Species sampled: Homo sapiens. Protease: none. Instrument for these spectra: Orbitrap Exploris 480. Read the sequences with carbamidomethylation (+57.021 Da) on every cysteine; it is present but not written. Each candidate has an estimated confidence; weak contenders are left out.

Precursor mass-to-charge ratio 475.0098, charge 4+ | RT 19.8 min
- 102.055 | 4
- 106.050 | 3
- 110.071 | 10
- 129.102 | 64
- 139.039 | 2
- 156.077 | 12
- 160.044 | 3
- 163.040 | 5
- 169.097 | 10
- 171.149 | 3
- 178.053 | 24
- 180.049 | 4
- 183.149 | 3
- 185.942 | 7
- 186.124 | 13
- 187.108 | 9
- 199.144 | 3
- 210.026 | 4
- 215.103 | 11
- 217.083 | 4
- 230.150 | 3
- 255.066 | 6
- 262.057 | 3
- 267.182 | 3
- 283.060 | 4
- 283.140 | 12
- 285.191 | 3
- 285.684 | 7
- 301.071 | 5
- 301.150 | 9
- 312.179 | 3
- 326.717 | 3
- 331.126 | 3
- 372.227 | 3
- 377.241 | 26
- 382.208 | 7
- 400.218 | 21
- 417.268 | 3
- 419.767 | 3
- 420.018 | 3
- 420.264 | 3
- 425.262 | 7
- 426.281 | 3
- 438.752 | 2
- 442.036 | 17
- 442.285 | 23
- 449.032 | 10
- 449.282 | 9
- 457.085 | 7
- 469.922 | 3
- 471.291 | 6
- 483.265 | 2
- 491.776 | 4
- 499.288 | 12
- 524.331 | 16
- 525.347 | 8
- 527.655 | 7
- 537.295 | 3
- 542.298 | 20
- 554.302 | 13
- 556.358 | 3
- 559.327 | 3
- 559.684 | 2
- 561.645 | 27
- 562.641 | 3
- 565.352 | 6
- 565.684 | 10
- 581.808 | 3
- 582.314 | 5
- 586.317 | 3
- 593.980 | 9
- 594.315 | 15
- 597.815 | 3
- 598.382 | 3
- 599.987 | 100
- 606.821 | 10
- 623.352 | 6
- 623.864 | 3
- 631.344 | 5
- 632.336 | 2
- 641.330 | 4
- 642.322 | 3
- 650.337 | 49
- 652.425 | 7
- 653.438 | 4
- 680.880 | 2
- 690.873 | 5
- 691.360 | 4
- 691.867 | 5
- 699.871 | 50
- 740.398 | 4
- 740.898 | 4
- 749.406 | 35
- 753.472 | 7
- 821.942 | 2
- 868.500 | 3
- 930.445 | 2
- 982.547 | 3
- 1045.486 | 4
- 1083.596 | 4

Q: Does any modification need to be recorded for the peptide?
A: Modifications to report: none.

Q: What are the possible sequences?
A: VDGKVVSETNDTKVLRH
Est. probability: 99%

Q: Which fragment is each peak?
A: 102.055 [E immonium] | 110.071 [H immonium] | 156.077 [y1] | 171.149 [internal VV-CO] | 186.124 [internal GK] | 187.108 [a2] | 199.144 [internal VV] | 215.103 [b2] | 217.083 [internal SE] | 230.150 [internal TK] | 285.191 [internal GKV] | 301.150 [internal DGK] | 312.179 [y2] | 326.717 [y5 2+] | 331.126 [internal TND] | 372.227 [a4] | 377.241 [y6 2+] | 382.208 [b4-H2O] | 400.218 [b4] | 425.262 [y3] | 471.291 [a5] | 483.265 [y8-NH3 2+] | 491.776 [y8 2+] | 499.288 [b5] | 524.331 [y4] | 542.298 [y9 2+] | 561.645 [y15 3+] | 597.815 [y10-H2O 2+] | 599.987 [y16 3+] | 606.821 [y10 2+] | 641.330 [y11-H2O 2+] | 650.337 [y11 2+] | 652.425 [y5] | 691.360 [y12-NH3 2+] | 691.867 [y12-NH3 2+ iso1] | 699.871 [y12 2+] | 740.398 [y13-H2O 2+] | 740.898 [y13-NH3 2+] | 749.406 [y13 2+] | 753.472 [y6] | 868.500 [y7] | 982.547 [y8] | 1083.596 [y9]